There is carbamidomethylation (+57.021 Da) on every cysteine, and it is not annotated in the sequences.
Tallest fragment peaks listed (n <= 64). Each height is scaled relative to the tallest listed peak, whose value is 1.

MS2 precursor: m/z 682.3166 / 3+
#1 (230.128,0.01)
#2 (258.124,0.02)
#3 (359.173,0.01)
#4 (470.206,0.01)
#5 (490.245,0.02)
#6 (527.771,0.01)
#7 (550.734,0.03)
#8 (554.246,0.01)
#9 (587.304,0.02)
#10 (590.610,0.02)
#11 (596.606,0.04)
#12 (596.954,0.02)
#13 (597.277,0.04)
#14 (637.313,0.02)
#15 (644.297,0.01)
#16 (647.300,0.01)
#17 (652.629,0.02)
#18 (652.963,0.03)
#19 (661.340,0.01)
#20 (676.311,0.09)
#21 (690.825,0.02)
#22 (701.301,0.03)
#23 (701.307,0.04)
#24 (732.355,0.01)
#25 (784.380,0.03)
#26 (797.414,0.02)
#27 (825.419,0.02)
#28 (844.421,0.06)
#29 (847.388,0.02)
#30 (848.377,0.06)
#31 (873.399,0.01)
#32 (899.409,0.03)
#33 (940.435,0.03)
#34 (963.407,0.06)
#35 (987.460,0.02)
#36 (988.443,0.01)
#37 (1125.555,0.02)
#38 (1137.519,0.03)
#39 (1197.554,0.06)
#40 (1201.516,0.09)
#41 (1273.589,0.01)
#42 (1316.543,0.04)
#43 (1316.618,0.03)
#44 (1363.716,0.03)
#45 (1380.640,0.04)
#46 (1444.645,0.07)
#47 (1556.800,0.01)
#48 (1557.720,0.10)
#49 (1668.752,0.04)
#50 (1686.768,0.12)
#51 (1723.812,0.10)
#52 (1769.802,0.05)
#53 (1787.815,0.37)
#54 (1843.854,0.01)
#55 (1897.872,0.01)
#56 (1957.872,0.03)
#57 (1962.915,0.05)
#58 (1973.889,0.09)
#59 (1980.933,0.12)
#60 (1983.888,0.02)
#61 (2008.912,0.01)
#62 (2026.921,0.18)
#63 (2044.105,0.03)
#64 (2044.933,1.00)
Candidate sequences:
1. AWTELKDTHDFFMM(+15.99)TR (prob. 0.50)
2. AWTELKDTHDFFM(+15.99)MTR (prob. 0.45)
Localization is not certain.
Protein match: Hemin-degrading factor (D1632_13115, A0A3M7L732)
Species: Chryseobacterium nematophagum
Assigned peaks, taking the likeliest candidate:
#1 (230.128,0.01) [a_2]
#2 (258.124,0.02) [b_2]
#3 (359.173,0.01) [b_3]
#4 (470.206,0.01) [b_4-H2O]
#5 (490.245,0.02) [y_4-CH4SO]
#6 (527.771,0.01) [unknown]
#7 (550.734,0.03) [y_8²⁺]
#8 (554.246,0.01) [y_4]
#9 (587.304,0.02) [unknown]
#10 (590.610,0.02) [unknown]
#11 (596.606,0.04) [y_14³⁺]
#12 (596.954,0.02) [unknown]
#13 (597.277,0.04) [unknown]
#14 (637.313,0.02) [y_5-CH4SO]
#15 (644.297,0.01) [unknown]
#16 (647.300,0.01) [unknown]
#17 (652.629,0.02) [unknown]
#18 (652.963,0.03) [unknown]
#19 (661.340,0.01) [unknown]
#20 (676.311,0.09) [p-H2O³⁺]
#21 (690.825,0.02) [unknown]
#22 (701.301,0.03) [unknown]
#23 (701.307,0.04) [y_5]
#24 (732.355,0.01) [unknown]
#25 (784.380,0.03) [y_6-CH4SO]
#26 (797.414,0.02) [unknown]
#27 (825.419,0.02) [unknown]
#28 (844.421,0.06) [b_7]
#29 (847.388,0.02) [unknown]
#30 (848.377,0.06) [y_6]
#31 (873.399,0.01) [unknown]
#32 (899.409,0.03) [y_7-CH4SO]
#33 (940.435,0.03) [unknown]
#34 (963.407,0.06) [y_7]
#35 (987.460,0.02) [y_15²⁺]
#36 (988.443,0.01) [unknown]
#37 (1125.555,0.02) [unknown]
#38 (1137.519,0.03) [y_9-CH4SO]
#39 (1197.554,0.06) [b_10]
#40 (1201.516,0.09) [y_9]
#41 (1273.589,0.01) [unknown]
#42 (1316.543,0.04) [y_10]
#43 (1316.618,0.03) [unknown]
#44 (1363.716,0.03) [unknown]
#45 (1380.640,0.04) [y_11-CH4SO]
#46 (1444.645,0.07) [y_11]
#47 (1556.800,0.01) [unknown]
#48 (1557.720,0.10) [y_12]
#49 (1668.752,0.04) [y_13-H2O]
#50 (1686.768,0.12) [y_13]
#51 (1723.812,0.10) [y_14-CH4SO]
#52 (1769.802,0.05) [y_14-H2O]
#53 (1787.815,0.37) [y_14]
#54 (1843.854,0.01) [unknown]
#55 (1897.872,0.01) [unknown]
#56 (1957.872,0.03) [unknown]
#57 (1962.915,0.05) [unknown]
#58 (1973.889,0.09) [y_15]
#59 (1980.933,0.12) [unknown]
#60 (1983.888,0.02) [unknown]
#61 (2008.912,0.01) [unknown]
#62 (2026.921,0.18) [unknown]
#63 (2044.105,0.03) [unknown]
#64 (2044.933,1.00) [p]

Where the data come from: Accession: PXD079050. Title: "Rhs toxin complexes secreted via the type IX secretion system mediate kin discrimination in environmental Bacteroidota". Taxon: Chryseobacterium nematophagum. Recorded for this sample: material: culture supernatant (secreted proteins); time: overnight culture; extract: TCA precipitation. The digesting enzyme was trypsin. Acquisition was done on timsTOF HT.